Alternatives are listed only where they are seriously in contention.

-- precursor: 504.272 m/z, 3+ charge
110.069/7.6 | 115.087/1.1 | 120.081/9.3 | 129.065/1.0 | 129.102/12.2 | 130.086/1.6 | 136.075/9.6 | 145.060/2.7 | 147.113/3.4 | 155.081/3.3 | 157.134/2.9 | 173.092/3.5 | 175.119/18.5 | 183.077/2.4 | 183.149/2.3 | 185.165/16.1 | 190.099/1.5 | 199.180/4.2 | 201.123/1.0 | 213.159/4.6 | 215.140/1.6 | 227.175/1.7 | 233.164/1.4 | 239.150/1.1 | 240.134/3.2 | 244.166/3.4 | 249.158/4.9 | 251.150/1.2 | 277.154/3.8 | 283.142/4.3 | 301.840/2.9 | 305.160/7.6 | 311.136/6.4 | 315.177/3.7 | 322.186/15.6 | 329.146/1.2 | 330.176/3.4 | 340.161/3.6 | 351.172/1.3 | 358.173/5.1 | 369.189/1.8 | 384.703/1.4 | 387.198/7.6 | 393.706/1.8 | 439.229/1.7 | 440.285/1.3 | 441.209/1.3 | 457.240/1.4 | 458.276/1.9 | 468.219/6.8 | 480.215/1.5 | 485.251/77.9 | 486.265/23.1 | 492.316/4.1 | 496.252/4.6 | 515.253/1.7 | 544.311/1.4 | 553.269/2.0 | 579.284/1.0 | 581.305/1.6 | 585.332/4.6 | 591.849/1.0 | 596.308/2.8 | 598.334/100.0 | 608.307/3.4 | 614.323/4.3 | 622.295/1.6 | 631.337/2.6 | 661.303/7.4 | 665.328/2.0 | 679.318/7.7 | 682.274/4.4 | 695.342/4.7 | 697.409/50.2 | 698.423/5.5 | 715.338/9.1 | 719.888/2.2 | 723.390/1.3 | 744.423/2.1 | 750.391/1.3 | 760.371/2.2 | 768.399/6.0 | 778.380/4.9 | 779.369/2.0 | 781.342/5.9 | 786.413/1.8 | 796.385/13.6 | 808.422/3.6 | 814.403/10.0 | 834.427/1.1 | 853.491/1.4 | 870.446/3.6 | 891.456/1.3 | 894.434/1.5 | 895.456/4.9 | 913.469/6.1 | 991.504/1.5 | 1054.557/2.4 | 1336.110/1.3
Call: EAQKGGSGVVIYFR (confidence 99%)
Molecular formula: C68H107N19O20
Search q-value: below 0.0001
Observed mass: 1509.794 Da
Residues whose order the peaks leave open: E1-Q3, G5-S7
Ions assigned: {"598.33": "y4", "485.25": "y3", "697.41": "y5", "175.12": "y1", "185.17": "internal VI-CO", "322.19": "y2", "796.39": "b9-H2O", "814.40": "b9", "136.08": "immonium Y", "120.08": "immonium F", "715.34": "b8", "305.16": "y2-NH3", "468.22": "y3-NH3", "311.14": "b3-H2O", "913.47": "b10", "358.17": "b8²⁺", "249.16": "internal IY-CO", "895.46": "b10-H2O", "213.16": "internal VI", "496.25": "b5-H2O", "277.15": "internal IY", "173.09": "a2", "330.18": "internal KGGS", "145.06": "internal GS", "1054.56": "y10", "183.08": "b2-H2O", "553.27": "b6-H2O", "786.41": "a9", "439.23": "b4-H2O", "581.31": "y4-NH3", "457.24": "b4", "853.49": "y7", "329.15": "b3"}

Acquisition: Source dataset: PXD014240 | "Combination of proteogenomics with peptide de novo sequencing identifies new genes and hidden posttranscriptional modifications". The sample analysed here came from Sordaria macrospora. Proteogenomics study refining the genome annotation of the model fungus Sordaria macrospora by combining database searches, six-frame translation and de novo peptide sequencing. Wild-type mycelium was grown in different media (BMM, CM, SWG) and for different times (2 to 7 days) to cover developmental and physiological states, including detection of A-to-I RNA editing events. Conditions of this sample: strain: R19027 (wild type); genotype: wild type; genome: PRJNA391581; material: mycelium; time: 7 days; medium: BMM liquid medium; method: trypsin digestion, pH 8. Proteolysis was carried out with trypsin.